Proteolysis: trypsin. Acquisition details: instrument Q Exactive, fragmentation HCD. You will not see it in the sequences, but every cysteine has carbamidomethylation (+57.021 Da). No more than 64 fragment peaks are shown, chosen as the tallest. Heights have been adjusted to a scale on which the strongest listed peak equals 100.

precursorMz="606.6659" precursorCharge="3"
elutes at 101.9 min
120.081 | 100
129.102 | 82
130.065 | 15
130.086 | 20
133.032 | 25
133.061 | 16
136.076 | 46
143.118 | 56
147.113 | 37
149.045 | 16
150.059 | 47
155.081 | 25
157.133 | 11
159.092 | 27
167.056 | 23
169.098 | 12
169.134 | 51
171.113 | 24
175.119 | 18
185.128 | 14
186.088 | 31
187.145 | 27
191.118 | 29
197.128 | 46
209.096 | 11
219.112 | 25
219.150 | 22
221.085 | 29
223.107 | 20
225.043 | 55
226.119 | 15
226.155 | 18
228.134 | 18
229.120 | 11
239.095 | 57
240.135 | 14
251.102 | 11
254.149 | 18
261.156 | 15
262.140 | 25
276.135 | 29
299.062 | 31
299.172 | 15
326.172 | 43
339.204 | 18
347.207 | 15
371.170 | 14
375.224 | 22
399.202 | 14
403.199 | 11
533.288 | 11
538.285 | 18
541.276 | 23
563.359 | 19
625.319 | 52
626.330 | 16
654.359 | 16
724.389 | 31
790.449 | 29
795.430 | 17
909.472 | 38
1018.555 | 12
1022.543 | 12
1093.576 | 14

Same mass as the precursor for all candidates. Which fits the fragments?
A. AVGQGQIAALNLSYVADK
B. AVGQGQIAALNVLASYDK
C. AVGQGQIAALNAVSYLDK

Pick C, AVGQGQIAALNAVSYLDK.

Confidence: 0.99
Ion assignments: 147.113 y1; 262.140 y2; 375.224 y3; 538.285 y4; 625.319 y5; 724.389 y6; 795.430 y7; 909.472 y8; 1022.543 y9; 1093.576 y10; 171.113 b2; 228.134 b3; 541.276 b6; 654.359 b7; 129.102 y1-H2O; 130.086 y1-NH3; 143.118 a2; 299.172 GQI internal; 371.170 GQGQ internal; 136.076 immonium Y